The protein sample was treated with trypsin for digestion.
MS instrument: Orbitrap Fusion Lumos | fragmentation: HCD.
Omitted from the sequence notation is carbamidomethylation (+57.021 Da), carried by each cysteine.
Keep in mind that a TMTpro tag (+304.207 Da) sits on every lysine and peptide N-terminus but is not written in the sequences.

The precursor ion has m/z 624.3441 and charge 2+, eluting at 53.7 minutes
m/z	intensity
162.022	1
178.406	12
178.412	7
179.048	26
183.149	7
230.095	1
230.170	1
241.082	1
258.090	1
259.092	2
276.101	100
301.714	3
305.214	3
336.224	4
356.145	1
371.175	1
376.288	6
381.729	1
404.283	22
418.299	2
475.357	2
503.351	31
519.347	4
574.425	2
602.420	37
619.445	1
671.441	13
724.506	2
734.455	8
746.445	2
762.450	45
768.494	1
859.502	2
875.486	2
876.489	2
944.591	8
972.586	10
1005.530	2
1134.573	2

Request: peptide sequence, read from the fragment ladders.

Taking the precursor at m/z 624.3441 with its charge of 2+, we get a neutral mass of 1246.674 Da.

Start at 1.007 (a proton) and follow the b series from the N-terminus:
b1 404.283: +403.276 = V with the terminal +304.21
b2 503.351: +99.068 = V
b3 602.420: +99.069 = V
b4 762.450: +160.030 = C(+57.02)
b5 859.502: +97.052 = P
b6 972.586: +113.084 = L/I
Between the last b ion and the whole peptide (MH+ - H2O): 257.08 = tentatively C(+57.02) + P, or E + Q, order unknown

These singly charged ions give only part of the sequence: VVVCPL[257.08]. I and L are not distinguished.

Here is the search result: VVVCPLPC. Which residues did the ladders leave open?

257.08: PC[+57.0215], 257.083 by calculation
Total: 1246.674 Da calculated, 1246.674 Da from the precursor.

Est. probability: 0.99
Peak identities:
  179.048 y1+
  258.090 y2-H2O+
  276.101 y2+
  305.214 whole tag
  371.175 y3-H2O+
  376.288 a1+
  404.283 b1+
  475.357 a2+
  503.351 b2+
  574.425 a3+
  602.420 b3+
  734.455 a4+
  762.450 b4+
  859.502 b5+
  944.591 a6+
  972.586 b6+